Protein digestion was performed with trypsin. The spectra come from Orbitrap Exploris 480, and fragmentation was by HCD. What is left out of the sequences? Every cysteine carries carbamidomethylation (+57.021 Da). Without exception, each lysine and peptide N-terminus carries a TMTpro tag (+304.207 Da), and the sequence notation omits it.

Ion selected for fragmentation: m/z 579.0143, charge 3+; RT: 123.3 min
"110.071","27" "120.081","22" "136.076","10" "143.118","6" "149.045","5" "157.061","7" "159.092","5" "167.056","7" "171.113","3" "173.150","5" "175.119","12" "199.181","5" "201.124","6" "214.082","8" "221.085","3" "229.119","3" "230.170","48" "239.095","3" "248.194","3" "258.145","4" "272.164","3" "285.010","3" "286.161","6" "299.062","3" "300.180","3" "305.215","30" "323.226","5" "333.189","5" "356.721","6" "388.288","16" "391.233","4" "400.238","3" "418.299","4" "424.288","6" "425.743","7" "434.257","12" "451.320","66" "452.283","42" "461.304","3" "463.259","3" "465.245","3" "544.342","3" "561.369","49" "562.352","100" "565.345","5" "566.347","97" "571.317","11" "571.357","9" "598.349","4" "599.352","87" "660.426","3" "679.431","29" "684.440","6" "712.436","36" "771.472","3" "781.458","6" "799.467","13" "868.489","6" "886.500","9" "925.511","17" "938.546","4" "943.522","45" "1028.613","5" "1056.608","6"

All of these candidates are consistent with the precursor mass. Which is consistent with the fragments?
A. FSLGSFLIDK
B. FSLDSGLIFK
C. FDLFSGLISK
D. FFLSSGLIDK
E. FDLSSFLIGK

The answer is D.

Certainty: near certain
What each peak is: immonium F (120.081), int. GL-28 (143.118), int. GL (171.113), int. LS (201.124), int. ID (229.119), int. SGL (258.145), whole tag (305.215), a(1) (424.288), y(1) (451.320), b(1) (452.283), y(2) (566.347), a(2) (571.357), b(2) (599.352), y(3) (679.431), a(3) (684.440), b(3) (712.436), a(4) (771.472), b(4)-18 (781.458), b(4) (799.467), b(5)-18 (868.489), b(5) (886.500), b(6)-18 (925.511), b(6) (943.522), a(7) (1028.613), b(7) (1056.608)